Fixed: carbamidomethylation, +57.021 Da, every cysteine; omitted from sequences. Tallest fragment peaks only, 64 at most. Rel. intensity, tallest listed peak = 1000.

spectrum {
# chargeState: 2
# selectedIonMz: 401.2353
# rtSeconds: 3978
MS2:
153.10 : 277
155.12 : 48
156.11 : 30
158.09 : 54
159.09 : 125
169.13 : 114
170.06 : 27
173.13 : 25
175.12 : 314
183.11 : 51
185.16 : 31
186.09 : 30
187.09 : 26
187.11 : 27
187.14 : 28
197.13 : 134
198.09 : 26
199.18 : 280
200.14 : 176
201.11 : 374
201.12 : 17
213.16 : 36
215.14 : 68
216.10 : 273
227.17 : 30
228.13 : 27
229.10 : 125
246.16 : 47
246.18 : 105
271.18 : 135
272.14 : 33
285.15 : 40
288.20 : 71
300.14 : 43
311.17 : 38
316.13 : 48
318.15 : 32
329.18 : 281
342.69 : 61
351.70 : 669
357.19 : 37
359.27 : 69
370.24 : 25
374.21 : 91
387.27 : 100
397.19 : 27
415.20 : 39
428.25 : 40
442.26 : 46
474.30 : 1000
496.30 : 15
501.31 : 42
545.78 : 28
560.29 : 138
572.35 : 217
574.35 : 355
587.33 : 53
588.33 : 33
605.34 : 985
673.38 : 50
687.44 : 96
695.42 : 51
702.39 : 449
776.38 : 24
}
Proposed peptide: VPMSVIR, very high, 99%
Modified residues: none; Molecular formula: C35H64N10O9S; Calculated mass: 800.4578 Da; Precursor error: -2.2 ppm; Matched intensity: 59%; Bonds covered: 6 of 6; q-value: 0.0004; Protein: Trigger factor (tig, Q9I2U2); Residues: 49-55; Taxon: Pseudomonas aeruginosa; Observed mass: 800.456 Da; Residues whose order the peaks leave open: none
Annotated peaks:
175.12,y1 +R
288.20,y2 +I
387.27,y3 +V
474.30,y4 +S
605.34,y5 +M
702.39,y6 +P
351.70,y6^2
197.13,b2 +VP
415.20,b4 +MS
158.09,y1-17
271.18,y2-17
370.24,y3-17
587.33,y5-18
342.69,y6-18^2
397.19,b4-18
169.13,a2
185.16,internal VI-28
187.11,internal SV
201.11,internal PM-28
213.16,internal VI
229.10,internal PM
300.14,internal MSV-18
316.13,internal PMS
318.15,internal MSV

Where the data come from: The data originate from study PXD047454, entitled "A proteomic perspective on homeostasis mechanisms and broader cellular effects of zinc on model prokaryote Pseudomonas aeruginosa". The biological material was derived from Pseudomonas aeruginosa PAO1. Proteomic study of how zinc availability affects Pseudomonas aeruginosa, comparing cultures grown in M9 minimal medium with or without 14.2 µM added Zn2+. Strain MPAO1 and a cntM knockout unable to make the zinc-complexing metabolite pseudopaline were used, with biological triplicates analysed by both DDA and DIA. The digest was prepared with trypsin. MS instrument: Q Exactive.